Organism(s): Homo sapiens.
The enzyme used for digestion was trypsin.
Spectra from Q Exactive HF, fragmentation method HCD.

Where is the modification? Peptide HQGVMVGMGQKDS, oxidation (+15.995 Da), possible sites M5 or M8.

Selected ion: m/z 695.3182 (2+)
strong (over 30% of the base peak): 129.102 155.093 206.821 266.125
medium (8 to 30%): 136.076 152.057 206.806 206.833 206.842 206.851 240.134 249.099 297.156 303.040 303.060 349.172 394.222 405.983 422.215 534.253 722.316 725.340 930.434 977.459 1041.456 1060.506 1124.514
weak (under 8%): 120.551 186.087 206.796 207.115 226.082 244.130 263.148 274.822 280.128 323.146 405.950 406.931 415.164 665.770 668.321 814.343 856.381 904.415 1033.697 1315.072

The site of modification is M5; the peptide is HQGVM[+15.9949]VGMGQKDS. The modification must be on M5, not on M8, to fit b6 at 668.321, y7 at 722.316 and b7 at 725.340.

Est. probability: 99%
Annotation: 349.172 [y3], 534.253 [y5], 722.316 [y7], 1124.514 [y11], 266.125 [b2], 323.146 [b3], 422.215 [b4], 668.321 [b6], 725.340 [b7], 856.381 [b8], 1041.456 [b10], 904.415 [y9-CH4SO], 1060.506 [y11-CH4SO], 249.099 [b2-NH3], 977.459 [b10-CH4SO], 394.222 [a4]